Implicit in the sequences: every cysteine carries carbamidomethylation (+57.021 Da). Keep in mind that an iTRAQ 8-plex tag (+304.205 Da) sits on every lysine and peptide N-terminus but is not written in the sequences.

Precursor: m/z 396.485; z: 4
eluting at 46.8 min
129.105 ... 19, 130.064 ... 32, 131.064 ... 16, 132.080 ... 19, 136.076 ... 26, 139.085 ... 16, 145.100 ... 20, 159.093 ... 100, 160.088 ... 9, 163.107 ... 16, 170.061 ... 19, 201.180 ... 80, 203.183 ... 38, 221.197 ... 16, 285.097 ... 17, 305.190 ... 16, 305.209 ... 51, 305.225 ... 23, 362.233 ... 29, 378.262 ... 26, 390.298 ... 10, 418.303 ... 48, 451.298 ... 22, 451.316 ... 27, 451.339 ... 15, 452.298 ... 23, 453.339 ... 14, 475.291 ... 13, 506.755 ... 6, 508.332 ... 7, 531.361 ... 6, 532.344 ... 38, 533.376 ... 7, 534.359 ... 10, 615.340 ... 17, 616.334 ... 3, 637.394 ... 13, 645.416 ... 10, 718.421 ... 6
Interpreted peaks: 451.316 y1, 637.394 y2, 418.303 b1, 532.344 b2, 645.416 b3, 390.298 a1, 159.093 immonium W
Candidate peptides:
#1 LNIWDWK (confidence 0.98)
PTMs: only the fixed ones
Calculated mass: 1581.9129 Da
Explained intensity: 28%
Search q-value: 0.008
Protein match: Pre-mRNA-processing factor 17 (CDC40, M3WJC0)
Location: 532-538
Organism: Felis catus
Precursor neutral mass: 1581.911 Da
Stretches of unproven order: W4-D5

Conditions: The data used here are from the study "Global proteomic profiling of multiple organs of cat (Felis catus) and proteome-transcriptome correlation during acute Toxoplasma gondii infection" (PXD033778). The sample was obtained from Felis catus. Conditions of this sample: time: 7 days post-infection. The proteins underwent trypsin digestion. Data were collected on TripleTOF 5600.